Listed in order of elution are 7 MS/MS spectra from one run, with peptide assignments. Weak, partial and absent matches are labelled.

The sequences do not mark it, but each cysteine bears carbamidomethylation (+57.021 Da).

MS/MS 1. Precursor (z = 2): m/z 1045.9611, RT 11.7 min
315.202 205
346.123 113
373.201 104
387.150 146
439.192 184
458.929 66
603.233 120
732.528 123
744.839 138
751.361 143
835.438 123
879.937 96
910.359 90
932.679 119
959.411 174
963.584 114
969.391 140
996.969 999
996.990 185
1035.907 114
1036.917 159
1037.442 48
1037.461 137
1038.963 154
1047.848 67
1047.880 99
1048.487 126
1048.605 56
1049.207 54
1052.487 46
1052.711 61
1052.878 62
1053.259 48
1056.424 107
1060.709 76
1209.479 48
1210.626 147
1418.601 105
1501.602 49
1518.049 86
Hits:
1. SEEEQSSSS(ph)VKKDETNVK (very weak, 20%)
2. SEEEQSS(ph)SSVKKDETNVK (very weak, 15%)
3. SEEEQSSS(ph)SVKKDETNVK (very weak, 10%)
4. SEEEQS(ph)SSSVKKDETNVK (very weak, 5%)
Precursor neutral mass: 2089.908 Da
Ion assignments (top candidate): 346.12 -> b3, 387.15 -> EEQ internal, 603.23 -> b5, 744.84 -> y13++, 996.97 -> p-H3PO4++, 1037.44 -> p-NH3++, 1501.60 -> b13

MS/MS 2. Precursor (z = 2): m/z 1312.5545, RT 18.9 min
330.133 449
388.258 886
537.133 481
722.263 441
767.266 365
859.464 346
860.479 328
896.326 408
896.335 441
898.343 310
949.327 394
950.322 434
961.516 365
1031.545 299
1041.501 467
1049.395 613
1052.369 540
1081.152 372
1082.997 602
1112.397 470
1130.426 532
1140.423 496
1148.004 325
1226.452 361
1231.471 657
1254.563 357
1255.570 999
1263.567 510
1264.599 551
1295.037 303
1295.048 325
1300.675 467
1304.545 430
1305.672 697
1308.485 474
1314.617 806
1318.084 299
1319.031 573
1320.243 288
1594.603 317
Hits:
1. MAEESSSSSSSSS(ph)PTAATSQQQQLK (very weak, 35%)
2. MAEESSSSSSS(ph)SSPTAATSQQQQLK (very weak, 10%)
3. MAEESSSSSSSS(ph)SPTAATSQQQQLK (very weak, 10%)
4. MAEESSSSSS(ph)SSSPTAATSQQQQLK (very weak, 10%)
Precursor neutral mass: 2623.094 Da
Ion assignments (top candidate): 388.26 -> y3, 722.26 -> b7, 859.46 -> y7, 896.33 -> b9, 1031.55 -> y9, 1052.37 -> b11-H2O, 1226.45 -> b13-H3PO4, 1263.57 -> p-H3PO4++, 1300.68 -> y12

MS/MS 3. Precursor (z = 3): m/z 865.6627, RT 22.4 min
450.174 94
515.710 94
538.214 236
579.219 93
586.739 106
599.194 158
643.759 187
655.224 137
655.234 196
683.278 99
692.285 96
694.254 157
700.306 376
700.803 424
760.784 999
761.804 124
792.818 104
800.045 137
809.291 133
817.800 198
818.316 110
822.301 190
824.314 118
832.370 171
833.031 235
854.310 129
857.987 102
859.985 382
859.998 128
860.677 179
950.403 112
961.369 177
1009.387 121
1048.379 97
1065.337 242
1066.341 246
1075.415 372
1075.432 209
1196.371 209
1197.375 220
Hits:
1. Y(ph)RTTSSANNPNLMY(ph)QDECDR (strong, 85%)
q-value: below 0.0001
Precursor neutral mass: 2593.966 Da
Ion assignments: 450.17 -> y3, 538.21 -> b9++, 579.22 -> y4, 586.74 -> b10++, 643.76 -> b11++, 655.23 -> y9++, 694.25 -> y5, 700.31 -> b12++, 700.80 -> b12++ isotope, 760.78 -> y11++, 809.29 -> y12-NH3++, 817.80 -> y12++, 822.30 -> y6, 859.99 -> p-NH3+++, 961.37 -> b8, 1065.34 -> y7, 1066.34 -> y7 isotope, 1075.42 -> b9, 1196.37 -> y8, 1197.38 -> y8 isotope

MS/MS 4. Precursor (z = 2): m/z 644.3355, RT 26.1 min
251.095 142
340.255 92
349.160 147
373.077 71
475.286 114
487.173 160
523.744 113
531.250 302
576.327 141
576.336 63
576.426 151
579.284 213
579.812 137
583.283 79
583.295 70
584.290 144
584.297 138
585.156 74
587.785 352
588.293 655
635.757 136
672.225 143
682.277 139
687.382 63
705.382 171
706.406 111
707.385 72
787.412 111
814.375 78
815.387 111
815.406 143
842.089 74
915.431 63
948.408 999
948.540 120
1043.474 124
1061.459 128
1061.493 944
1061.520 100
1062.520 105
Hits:
1. LLIY(ph)ETEAKK (very strong, 99%)
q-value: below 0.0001
Precursor neutral mass: 1286.656 Da
Ion assignments: 340.26 -> b3, 373.08 -> Y(ph)E internal, 475.29 -> y4, 531.25 -> y8++, 576.34 -> y5, 579.28 -> y9-NH3++, 583.30 -> b4, 587.79 -> y9++, 705.38 -> y6, 948.41 -> y7, 1043.47 -> y8-H2O, 1061.49 -> y8

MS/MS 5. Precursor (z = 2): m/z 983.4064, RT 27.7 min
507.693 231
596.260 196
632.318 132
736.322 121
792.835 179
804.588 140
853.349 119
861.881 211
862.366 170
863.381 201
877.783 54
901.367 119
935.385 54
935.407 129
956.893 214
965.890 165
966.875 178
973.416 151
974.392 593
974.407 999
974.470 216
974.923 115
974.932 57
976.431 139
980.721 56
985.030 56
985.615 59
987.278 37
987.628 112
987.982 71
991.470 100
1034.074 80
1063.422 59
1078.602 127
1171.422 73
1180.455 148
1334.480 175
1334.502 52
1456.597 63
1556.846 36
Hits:
1. EDHGRGY(ph)FEYIEENK (weak, 60%)
Precursor neutral mass: 1964.798 Da
Ion assignments: 632.32 -> y5, 792.84 -> y12++, 974.39 -> p-H2O++, 1171.42 -> b9, 1334.48 -> b10

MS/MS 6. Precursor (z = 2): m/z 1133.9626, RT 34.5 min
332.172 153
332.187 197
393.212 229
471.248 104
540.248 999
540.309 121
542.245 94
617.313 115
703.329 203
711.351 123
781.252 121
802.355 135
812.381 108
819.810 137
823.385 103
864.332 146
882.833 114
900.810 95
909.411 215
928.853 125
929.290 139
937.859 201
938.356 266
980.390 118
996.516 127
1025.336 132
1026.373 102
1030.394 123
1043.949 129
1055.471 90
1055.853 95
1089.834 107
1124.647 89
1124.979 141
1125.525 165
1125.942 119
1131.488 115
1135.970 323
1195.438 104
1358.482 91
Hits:
1. (pyro)-QPAIM(ox)PGQSYGLEDGSCSY(ph)K (moderate, 80%)
2. (pyro)-QPAIM(ox)PGQSYGLEDGSCS(ph)YK (very weak, 5%)
Precursor neutral mass: 2265.911 Da
Ion assignments (top candidate): 393.21 -> b4, 540.25 -> b5, 781.25 -> y6, 864.33 -> y15++, 909.41 -> b9, 928.85 -> y16-H2O++, 937.86 -> y16++, 938.36 -> y16++ isotope, 1025.34 -> y8, 1195.44 -> y10, 1358.48 -> y11

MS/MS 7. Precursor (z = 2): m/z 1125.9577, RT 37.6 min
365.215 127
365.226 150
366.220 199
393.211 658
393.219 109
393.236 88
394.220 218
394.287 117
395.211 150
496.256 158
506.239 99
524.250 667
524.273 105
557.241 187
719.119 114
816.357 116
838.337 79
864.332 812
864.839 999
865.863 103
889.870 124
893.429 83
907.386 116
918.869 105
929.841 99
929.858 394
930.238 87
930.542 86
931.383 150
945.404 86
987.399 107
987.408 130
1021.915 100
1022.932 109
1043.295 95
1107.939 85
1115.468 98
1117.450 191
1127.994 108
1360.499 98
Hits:
1. (pyro)-QPAIMPGQSY(ph)GLEDGSCSYK (moderate, 75%)
2. (pyro)-QPAIMPGQS(ph)YGLEDGSCSYK (very weak, 5%)
3. (pyro)-QPAIMPGQSYGLEDGS(ph)CSYK (very weak, 5%)
Precursor neutral mass: 2249.901 Da
Ion assignments (top candidate): 393.21 -> b4, 496.26 -> a5, 506.24 -> b5-H2O, 524.25 -> b5, 557.24 -> y4, 864.33 -> y15++, 864.84 -> y15++ isotope, 893.43 -> b9, 929.86 -> y16++, 1021.92 -> y18++, 1115.47 -> y10, 1117.45 -> p-NH3++

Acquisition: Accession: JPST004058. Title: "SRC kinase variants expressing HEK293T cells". The sample under study is from Homo sapiens. HEK293T cells expressing GFP-fused SRC kinase domain variants were compared with GFP-only control cells. Phosphopeptides were enriched and analysed by phosphoproteomics to study the effects of the variants. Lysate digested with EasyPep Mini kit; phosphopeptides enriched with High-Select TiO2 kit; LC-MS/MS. Experimental condition: strain: HEK293T; material: cell lysate; extract: TiO2 phosphopeptide enrichment. Protease for the digest: trypsin.